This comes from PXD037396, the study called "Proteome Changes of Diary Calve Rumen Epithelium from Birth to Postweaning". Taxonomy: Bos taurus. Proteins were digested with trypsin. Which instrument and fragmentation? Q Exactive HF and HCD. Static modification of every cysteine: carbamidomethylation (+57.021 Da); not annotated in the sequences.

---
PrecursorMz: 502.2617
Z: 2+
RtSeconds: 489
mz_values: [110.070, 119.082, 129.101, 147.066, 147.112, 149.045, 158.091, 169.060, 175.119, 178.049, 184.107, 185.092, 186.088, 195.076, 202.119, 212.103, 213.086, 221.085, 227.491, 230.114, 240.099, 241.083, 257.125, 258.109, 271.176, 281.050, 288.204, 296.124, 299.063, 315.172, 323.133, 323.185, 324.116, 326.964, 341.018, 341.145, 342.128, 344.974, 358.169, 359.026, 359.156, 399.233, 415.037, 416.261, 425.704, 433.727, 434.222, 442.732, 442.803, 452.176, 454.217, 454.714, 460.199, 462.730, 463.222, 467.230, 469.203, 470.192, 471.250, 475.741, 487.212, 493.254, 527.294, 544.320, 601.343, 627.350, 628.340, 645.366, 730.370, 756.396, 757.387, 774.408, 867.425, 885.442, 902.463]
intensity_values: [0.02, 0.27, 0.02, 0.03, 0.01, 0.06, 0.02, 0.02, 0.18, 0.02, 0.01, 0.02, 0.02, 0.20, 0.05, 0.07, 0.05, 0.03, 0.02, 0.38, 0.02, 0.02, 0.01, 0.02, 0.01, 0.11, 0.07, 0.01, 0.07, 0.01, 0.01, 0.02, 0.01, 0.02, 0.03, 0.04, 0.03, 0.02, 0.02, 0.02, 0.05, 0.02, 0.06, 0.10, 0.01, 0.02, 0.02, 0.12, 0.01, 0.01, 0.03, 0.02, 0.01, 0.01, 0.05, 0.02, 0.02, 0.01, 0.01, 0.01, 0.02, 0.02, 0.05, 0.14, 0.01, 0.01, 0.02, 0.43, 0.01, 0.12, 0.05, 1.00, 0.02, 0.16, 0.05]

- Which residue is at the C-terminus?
  R = arginine.

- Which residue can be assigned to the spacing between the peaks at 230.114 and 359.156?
  The interval measures 129.042 and matches glutamate (E), residue mass 129.043.

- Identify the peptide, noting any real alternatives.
  TQETQQIR [confident, 99%]

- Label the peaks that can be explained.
  158.091,y1-NH3
175.119,y1
202.119,a2
212.103,b2-H2O
213.086,b2-NH3
230.114,b2
240.099,int QE-H2O
257.125,int QQ
258.109,int QE
271.176,y2-NH3
288.204,y2
323.185,y5^2
341.145,b3-H2O
342.128,b3-NH3
358.169,int TQQ
359.156,b3
399.233,y3-NH3
416.261,y3
442.732,y7-H2O^2
460.199,b4
487.212,int QETQ
493.254,precursor-H2O^2
527.294,y4-NH3
544.320,y4
627.350,y5-H2O
628.340,y5-NH3
645.366,y5
756.396,y6-H2O
757.387,y6-NH3
774.408,y6
885.442,y7-NH3
902.463,y7

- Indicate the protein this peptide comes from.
  Keratin, type II cytoskeletal 78 (KRT78, A6QNX5), residues 103 to 110.